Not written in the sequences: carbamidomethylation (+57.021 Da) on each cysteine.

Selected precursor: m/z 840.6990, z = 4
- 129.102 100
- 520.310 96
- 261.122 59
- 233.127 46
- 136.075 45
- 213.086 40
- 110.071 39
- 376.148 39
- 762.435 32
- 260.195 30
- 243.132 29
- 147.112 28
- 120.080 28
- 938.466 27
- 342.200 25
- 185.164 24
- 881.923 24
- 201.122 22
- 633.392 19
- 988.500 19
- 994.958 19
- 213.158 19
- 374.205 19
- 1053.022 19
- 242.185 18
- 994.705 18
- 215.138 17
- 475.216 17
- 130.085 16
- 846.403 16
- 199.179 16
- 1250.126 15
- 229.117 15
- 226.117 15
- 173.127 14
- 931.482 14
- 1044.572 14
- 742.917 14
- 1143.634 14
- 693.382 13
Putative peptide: KIPDYVQSIVLEVIANNKDDEDVEIPYIK
Assignment confidence: 99%
Modified residues: none; Elemental formula: C152H243N35O50; Calculated monoisotopic mass: 3358.7548 Da; Mass error: +3.6 ppm; Intensity explained: 84%; Observed mass: 3358.767 Da; Residues whose order the peaks leave open: K1-I2, P3-S8, L11-E12, N16-D22, P26-Y27
Ion assignments: 129.102 -> y_1-18 | 130.085 -> y_1-17 | 136.075 -> imm. Y | 147.112 -> y_1 | 173.127 -> int SI-28 | 185.164 -> int IV-28 | 201.122 -> int SI | 213.086 -> int PD | 213.158 -> int IV | 215.138 -> int LE-28 | 229.117 -> int EV | 233.127 -> int PY-28 | 242.185 -> b_2 | 243.132 -> int LE | 260.195 -> y_2 | 261.122 -> int PY | 342.200 -> int VLE | 374.205 -> int IPY | 376.148 -> int PDY | 475.216 -> int PDYV | 520.310 -> y_4 | 633.392 -> y_5 | 693.382 -> b_12(2+) | 742.917 -> b_13(2+) | 762.435 -> y_6 | 846.403 -> y_14(2+) | 881.923 -> y_15(2+) | 931.482 -> b_8 | 938.466 -> y_16(2+) | 1044.572 -> b_9 | 1143.634 -> b_10 | 1250.126 -> b_22(2+)

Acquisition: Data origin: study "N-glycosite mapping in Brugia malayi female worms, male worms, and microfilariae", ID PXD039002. Sample from Brugia malayi. Conditions of this sample: material: microfilariae; time: microfilariae; treatment: PNGase F deglycosylation in 18O water; extract: total tryptic peptides (no enrichment). Proteins were cut into peptides with trypsin. MS2 spectra: HCD, acquired on Q Exactive.